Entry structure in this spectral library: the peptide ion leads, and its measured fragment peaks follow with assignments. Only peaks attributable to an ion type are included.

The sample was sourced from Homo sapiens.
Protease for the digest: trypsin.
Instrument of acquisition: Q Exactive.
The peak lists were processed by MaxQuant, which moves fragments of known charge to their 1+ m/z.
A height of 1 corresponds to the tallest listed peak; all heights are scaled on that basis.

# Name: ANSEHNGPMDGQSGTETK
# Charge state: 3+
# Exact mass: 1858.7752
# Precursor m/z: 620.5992
|| mass || Int. || assignment ||
|| 147.112 || 0.11 || y1 ||
|| 169.059 || 0.28 || b2-NH3 ||
|| 186.086 || 0.31 || b2 ||
|| 248.159 || 0.41 || y2 ||
|| 354.138 || 0.10 || int. SEH ||
|| 395.660 || 0.08 || b8-NH3++ ||
|| 404.170 || 0.08 || b8++ ||
|| 478.251 || 0.09 || y4 ||
|| 535.269 || 0.32 || y5 ||
|| 622.303 || 1.00 || y6 ||
|| 693.258 || 0.10 || b7-NH3 ||
|| 710.285 || 0.30 || b7 ||
|| 733.329 || 0.09 || y7-NH3 ||
|| 807.382 || 0.48 || y8 ||
|| 829.341 || 0.09 || y16-NH3++ ||
|| 837.846 || 0.31 || y16++ ||
|| 922.411 || 0.60 || y9 ||
P(correct): 0.99

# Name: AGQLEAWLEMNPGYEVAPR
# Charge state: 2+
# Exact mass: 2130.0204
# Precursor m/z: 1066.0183
|| mass || Int. || assignment ||
|| 175.119 || 0.12 || y1 ||
|| 186.087 || 0.06 || int. GQ ||
|| 243.133 || 0.07 || int. LE ||
|| 257.123 || 0.28 || b3 ||
|| 272.171 || 0.21 || y2 ||
|| 314.170 || 0.07 || int. LEA ||
|| 343.206 || 0.14 || y3 ||
|| 370.204 || 0.10 || b4 ||
|| 442.277 || 0.08 || y4 ||
|| 481.234 || 0.05 || b5-H2O ||
|| 499.250 || 0.12 || b5 ||
|| 570.289 || 0.13 || b6 ||
|| 739.336 || 0.06 || b7-NH3 ||
|| 756.369 || 0.16 || b7 ||
|| 869.448 || 0.16 || b8 ||
|| 888.455 || 0.94 || y8 ||
|| 998.492 || 0.10 || b9 ||
|| 1002.498 || 0.38 || y9 ||
|| 1057.504 || 0.07 || prec-NH3++ ||
|| 1129.540 || 0.06 || b10 ||
|| 1133.542 || 0.63 || y10 ||
|| 1262.580 || 1.00 || y11 ||
|| 1375.661 || 1.00 || y12 ||
|| 1561.742 || 0.85 || y13 ||
|| 1632.781 || 0.23 || y14 ||
|| 1633.774 || 0.36 || y14 iso1 ||
|| 1689.751 || 0.07 || b15 ||
|| 1761.840 || 0.26 || y15 ||
P(correct): 0.99